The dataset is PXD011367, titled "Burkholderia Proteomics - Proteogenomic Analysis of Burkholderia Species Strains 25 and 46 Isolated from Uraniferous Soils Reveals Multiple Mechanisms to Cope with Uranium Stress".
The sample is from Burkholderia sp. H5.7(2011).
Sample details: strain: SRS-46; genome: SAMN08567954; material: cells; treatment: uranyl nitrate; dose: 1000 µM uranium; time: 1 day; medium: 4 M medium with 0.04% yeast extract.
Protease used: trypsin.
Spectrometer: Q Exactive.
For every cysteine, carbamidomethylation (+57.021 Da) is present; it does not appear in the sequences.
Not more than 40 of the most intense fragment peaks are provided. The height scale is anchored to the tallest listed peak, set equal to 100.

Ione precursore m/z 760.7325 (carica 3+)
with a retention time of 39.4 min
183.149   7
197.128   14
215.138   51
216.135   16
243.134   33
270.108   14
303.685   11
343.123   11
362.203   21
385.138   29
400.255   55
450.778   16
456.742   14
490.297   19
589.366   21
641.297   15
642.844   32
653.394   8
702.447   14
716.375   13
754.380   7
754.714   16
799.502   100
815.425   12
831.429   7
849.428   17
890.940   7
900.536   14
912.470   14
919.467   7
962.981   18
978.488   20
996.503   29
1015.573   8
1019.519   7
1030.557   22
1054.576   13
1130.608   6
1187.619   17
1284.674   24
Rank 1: ELLSKYDFPGDDTPIVKGSAK [99%]
PTMs: none | Elemental formula: C103H162N24O34 | Monoisotopic mass: 2279.1685 Da | Mass error: +3.1 ppm | Explained intensity: 76% | Bonds covered: 14 of 20 | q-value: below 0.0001 | Residues the ladder does not order: E1-L2, K5-D7, G18-K21
Assigned peaks: [(215.138, "a2"), (216.135, "int SK"), (243.134, "b2"), (270.108, "int PGD"), (362.203, "y4"), (400.255, "y8^2"), (450.778, "y9^2"), (490.297, "y5"), (589.366, "y6"), (642.844, "y13^2"), (702.447, "y7"), (716.375, "y14^2"), (754.714, "precursor-18^3"), (799.502, "y8"), (831.429, "b7-18"), (849.428, "b7"), (900.536, "y9"), (919.467, "y17^2"), (962.981, "y18^2"), (978.488, "b8-18"), (996.503, "b8"), (1015.573, "y10"), (1019.519, "y19^2"), (1130.608, "y11"), (1187.619, "y12"), (1284.674, "y13")]